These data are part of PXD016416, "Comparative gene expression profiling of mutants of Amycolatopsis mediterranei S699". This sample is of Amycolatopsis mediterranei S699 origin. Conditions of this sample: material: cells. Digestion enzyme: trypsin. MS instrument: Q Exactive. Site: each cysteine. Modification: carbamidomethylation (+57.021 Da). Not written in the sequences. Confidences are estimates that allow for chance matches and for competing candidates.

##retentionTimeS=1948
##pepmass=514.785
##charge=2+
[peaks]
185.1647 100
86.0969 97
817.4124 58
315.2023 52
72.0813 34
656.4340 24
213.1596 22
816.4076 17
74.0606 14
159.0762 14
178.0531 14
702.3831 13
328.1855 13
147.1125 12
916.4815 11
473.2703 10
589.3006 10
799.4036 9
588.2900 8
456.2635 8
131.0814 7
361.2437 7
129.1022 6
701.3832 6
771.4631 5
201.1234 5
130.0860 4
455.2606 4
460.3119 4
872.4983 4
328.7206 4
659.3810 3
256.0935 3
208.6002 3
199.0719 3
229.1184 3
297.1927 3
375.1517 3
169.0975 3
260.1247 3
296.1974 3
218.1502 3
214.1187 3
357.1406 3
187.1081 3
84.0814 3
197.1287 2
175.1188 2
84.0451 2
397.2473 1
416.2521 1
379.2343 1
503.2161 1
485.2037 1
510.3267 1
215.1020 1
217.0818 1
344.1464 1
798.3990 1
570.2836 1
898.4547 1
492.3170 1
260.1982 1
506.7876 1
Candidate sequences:
#1 LVDLDGTPAK	0.99
PTMs: none
Formula: C45H77N11O16
Theoretical neutral mass: 1027.5550 Da
Cleavages seen: 7 of 9
Protein: Enolase (eno, A0A9R0UDF2)
Residues: 94-103
Taxon: Amycolatopsis mediterranei
Order not fixed by the main ion series: L1-V2, L4-D5
Interpreted peaks:
72.0813 → immonium V
74.0606 → immonium T
84.0814 → immonium K-NH3
86.0969 → immonium L/I
129.1022 → y1-H2O
130.0860 → y1-NH3
131.0814 → int GT-CO
147.1125 → y1
159.0762 → int GT
169.0975 → int PA
185.1647 → a2
187.1081 → int VD-CO
201.1234 → y2-NH3
213.1596 → b2
215.1020 → int VD
218.1502 → y2
229.1184 → int DL
297.1927 → y3-H2O
315.2023 → y3
328.1855 → b3
344.1464 → int DLD
416.2521 → y4
455.2606 → y5-H2O
473.2703 → y5
570.2836 → y6-H2O
701.3832 → y7
798.3990 → y8-H2O
816.4076 → y8
898.4547 → y9-NH3